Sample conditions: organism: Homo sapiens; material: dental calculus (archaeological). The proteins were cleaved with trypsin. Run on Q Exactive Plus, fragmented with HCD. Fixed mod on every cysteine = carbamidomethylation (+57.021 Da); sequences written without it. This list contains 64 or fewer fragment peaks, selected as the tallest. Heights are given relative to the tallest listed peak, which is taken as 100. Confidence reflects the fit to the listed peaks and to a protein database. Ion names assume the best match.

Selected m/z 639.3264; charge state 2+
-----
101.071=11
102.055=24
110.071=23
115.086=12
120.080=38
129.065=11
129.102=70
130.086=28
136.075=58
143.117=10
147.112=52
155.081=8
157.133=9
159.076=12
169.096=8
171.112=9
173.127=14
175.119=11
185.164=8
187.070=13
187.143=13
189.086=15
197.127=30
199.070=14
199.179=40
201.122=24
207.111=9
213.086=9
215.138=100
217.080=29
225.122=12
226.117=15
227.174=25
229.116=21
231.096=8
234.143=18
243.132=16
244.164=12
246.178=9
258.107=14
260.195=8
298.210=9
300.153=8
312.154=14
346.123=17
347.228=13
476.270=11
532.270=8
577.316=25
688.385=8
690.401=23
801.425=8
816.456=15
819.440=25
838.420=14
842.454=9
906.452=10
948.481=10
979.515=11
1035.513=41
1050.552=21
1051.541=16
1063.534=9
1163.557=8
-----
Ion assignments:
| m/z | ion |
|---|---|
| 102.055 | a1 |
| 129.102 | y1-18 |
| 130.086 | y1-17 |
| 147.112 | y1 |
| 215.138 | a2 |
| 225.122 | b2-18 |
| 234.143 | y2 |
| 243.132 | b2 |
| 312.154 | b3-18 |
| 346.123 | internal-SQ(deam)E |
| 347.228 | y3 |
| 476.270 | y4 |
| 577.316 | y5 |
| 690.401 | y6 |
| 801.425 | y7-18 |
| 819.440 | y7 |
| 948.481 | y8 |
| 1035.513 | y9 |
Match: Q(deam)ISQ(deam)ELTELSK (high, 98%)
Theoretical neutral mass: 1276.6398 Da; Mass error: -1.2 ppm; Matched intensity: 42%; Backbone bonds with an ion: 9 of 10; Measured neutral mass: 1276.638 Da; Order not fixed by the main ion series: Q1-I2